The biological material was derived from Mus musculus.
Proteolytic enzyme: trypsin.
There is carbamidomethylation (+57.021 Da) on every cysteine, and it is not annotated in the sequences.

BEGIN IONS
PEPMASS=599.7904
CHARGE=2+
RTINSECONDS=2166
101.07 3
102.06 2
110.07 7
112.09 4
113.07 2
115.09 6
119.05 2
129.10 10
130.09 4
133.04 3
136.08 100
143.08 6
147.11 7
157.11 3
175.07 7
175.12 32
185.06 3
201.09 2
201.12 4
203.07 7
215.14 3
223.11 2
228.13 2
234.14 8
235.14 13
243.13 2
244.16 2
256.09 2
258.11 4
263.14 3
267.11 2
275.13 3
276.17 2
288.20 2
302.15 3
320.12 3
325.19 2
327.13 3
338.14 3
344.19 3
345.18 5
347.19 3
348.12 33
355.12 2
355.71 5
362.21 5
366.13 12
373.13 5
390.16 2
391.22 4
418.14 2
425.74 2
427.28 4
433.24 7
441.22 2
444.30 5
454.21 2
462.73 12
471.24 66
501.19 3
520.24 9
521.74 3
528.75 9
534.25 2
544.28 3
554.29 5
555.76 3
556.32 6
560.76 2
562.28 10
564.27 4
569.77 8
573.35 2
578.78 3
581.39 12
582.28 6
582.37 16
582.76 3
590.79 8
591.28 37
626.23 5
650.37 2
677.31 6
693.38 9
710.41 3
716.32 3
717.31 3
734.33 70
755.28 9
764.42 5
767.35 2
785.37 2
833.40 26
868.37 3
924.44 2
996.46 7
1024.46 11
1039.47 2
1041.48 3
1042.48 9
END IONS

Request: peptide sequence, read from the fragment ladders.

Converting the precursor at m/z 599.7904 (2+) to neutral mass gives 1197.566 Da.

With water plus a proton (19.018) as the starting point, the y ladder from the C-terminus reads:
y1 175.12: +156.10 = R
y3 444.30: +269.18 = a gap (could be L/I + R, in either order)
y4 573.35: +129.05 = E
y5 710.41: +137.06 = H
Taking the last y ion from MH+ leaves 488.16 = a stretch of undetermined residues

b ions: N-terminus first, starting mass one proton (1.007):
b2 143.08: +142.07 = possibly A + A
b3 258.11: +115.03 = D
b4 418.14: +160.03 = C(+57.02)
b6 626.23: +208.09 = a gap (could be A + H, in either order)
b7 755.28: +129.05 = E
b8 868.37: +113.09 = L/I
b9 1024.46: +156.09 = R
Going from the last b ion to the whole peptide (MH+ minus water): 156.10 = R

Given the precursor mass, the b ion at 418.14 and the y ion at 710.41 break bonds that are 71.03 apart: A

What the steps support is {142.07}DCAHELRR; they leave the rest open. Each L may be isoleucine.

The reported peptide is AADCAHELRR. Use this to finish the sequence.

142.07 Da is AA, whose residues add up to 142.074.
Calculated mass 1197.567 Da; observed 1197.566 Da.

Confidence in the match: secure
Peak assignments:
102.06,Imm-E
110.07,Imm-H
112.09,Imm-R-NH3
115.09,a2
133.04,Imm-C(cam)
143.08,b2
157.11,y1-H2O
175.12,y1
258.11,b3
347.19,y5-NH3++
355.71,y5++
391.22,y6++
418.14,b4
427.28,y3-NH3
444.30,y3
462.73,y7-NH3++
471.24,y7++
520.24,y8-NH3++
528.75,y8++
555.76,y9-NH3++
556.32,y4-NH3
564.27,y9++
573.35,y4
590.79,precursor-H2O++
591.28,precursor-NH3++
626.23,b6
693.38,y5-NH3
710.41,y5
755.28,b7
764.42,y6-NH3
868.37,b8
924.44,y7-NH3
996.46,a9
1024.46,b9
1039.47,y8-NH3